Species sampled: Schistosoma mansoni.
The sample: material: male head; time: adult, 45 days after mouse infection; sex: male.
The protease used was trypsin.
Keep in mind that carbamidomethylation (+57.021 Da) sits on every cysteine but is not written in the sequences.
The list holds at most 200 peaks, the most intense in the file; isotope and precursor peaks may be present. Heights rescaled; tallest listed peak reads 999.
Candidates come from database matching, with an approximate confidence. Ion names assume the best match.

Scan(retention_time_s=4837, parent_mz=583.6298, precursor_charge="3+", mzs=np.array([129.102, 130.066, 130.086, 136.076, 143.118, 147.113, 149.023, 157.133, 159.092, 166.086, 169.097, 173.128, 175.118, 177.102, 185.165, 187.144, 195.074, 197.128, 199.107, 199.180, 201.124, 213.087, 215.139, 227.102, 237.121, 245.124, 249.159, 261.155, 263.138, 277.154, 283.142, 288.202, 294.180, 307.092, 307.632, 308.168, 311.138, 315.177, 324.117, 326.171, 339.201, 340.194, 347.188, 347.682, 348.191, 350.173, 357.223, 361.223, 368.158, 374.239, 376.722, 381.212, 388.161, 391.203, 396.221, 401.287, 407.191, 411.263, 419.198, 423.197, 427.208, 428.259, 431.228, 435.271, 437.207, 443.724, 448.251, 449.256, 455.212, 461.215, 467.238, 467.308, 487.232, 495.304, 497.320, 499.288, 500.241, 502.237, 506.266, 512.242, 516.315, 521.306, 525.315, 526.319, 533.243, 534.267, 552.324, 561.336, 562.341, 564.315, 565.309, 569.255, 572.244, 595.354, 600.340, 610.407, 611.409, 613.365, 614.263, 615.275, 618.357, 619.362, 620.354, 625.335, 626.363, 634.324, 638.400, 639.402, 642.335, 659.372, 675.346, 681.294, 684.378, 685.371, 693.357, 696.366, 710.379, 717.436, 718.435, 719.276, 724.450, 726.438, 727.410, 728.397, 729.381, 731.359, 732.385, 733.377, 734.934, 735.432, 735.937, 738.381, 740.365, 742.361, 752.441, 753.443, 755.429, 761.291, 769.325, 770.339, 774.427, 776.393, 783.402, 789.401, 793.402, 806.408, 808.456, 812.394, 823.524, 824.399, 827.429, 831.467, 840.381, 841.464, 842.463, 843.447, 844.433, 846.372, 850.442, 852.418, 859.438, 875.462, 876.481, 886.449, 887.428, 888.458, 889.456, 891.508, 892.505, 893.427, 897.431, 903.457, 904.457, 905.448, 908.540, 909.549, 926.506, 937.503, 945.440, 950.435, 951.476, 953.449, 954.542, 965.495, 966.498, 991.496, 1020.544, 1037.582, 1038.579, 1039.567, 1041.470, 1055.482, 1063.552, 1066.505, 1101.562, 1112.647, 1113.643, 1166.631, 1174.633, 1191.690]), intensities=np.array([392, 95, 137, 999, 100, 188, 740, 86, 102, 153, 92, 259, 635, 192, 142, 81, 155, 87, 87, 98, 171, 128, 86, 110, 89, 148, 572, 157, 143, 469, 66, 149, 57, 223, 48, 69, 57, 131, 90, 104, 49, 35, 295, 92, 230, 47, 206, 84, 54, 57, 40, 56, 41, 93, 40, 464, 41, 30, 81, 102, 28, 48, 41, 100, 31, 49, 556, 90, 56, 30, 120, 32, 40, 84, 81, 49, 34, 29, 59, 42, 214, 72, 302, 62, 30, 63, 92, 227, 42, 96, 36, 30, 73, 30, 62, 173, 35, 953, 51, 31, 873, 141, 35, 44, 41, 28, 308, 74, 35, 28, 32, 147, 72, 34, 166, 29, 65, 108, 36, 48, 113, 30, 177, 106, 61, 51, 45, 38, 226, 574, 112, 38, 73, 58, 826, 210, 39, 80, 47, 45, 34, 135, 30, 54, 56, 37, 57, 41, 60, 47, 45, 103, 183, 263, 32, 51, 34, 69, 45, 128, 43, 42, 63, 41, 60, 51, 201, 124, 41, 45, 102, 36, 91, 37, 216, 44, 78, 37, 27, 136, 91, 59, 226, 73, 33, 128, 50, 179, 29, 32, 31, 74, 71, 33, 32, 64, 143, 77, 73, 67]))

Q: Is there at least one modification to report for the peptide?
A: Yes, oxidation on M7.

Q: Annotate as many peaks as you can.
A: y1 +R (175.118), y2 +L (288.202), y3 +L (401.287), y4 +D (516.315), y5 +P (613.365), y6 +N (727.410), y7 +N (841.464), y8 +L (954.542), y9 +M[Oxidation] (1101.562), y4-NH3 (499.288), y5-H2O (595.354), y6-NH3 (710.379), y8-NH3 (937.503), y9-CH4SO (1037.582), y10-CH4SO (1174.633), y12-NH3++ (696.366), b2-NH3 (195.074), b3-NH3 (324.117), b4-NH3 (437.207), b8-CH4SO (844.433), y7 13C (842.463), y9-CH4SO 13C (1038.579)

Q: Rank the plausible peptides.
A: NPELGHM[Oxidation]LNNPDLLR [99%]

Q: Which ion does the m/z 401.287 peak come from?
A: m/z 401.287 is due to y3, that is, the last 3 residues (LLR), charge 1+.

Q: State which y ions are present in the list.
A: y1, y2, y3, y4, y5, y6, y7, y8 and y9.